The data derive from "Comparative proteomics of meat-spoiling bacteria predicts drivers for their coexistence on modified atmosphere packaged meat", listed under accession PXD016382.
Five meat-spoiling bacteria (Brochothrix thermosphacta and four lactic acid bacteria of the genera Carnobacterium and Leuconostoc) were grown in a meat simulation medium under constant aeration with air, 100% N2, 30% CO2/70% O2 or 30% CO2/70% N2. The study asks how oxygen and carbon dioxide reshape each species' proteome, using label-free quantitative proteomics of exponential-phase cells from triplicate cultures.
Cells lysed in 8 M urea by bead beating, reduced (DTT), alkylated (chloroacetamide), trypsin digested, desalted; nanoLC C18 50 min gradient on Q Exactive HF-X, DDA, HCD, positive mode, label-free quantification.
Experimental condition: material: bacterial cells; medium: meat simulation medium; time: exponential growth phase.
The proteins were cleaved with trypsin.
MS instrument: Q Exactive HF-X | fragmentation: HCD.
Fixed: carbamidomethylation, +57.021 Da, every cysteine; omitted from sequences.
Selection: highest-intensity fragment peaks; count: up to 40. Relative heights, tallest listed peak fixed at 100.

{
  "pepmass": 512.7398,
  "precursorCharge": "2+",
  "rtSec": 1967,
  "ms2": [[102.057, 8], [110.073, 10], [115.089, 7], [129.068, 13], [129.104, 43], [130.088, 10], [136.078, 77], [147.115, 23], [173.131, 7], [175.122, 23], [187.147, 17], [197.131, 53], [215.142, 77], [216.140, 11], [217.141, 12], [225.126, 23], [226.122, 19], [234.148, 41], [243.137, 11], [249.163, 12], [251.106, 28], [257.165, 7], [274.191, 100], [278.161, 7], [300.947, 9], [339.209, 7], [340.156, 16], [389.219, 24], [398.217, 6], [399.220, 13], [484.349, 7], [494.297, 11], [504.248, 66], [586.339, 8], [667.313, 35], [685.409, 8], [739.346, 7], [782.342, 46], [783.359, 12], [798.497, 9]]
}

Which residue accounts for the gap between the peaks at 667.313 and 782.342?
Gap of 115.029 observed, consistent with residue mass 115.027 for aspartate (D).

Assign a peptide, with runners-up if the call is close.
EIDYN(deam)DVR [99%]

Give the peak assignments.
102.057 → a1+
136.078 → immonium Y
175.122 → y1+
215.142 → a2+
225.126 → b2-H2O+
243.137 → b2+
257.165 → y2-NH3+
274.191 → y2+
340.156 → b3-H2O+
389.219 → y3+
504.248 → y4+
667.313 → y5+
782.342 → y6+

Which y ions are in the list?
y1, y2, y3, y4, y5 and y6.

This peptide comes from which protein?
Serine hydroxymethyltransferase (glyA, A0A1D2KDI9, Brochothrix thermosphacta), residues 149 to 156.

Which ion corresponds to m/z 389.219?
The identity of the m/z 389.219 peak is y3+: the last 3 residues (DVR), charge 1+.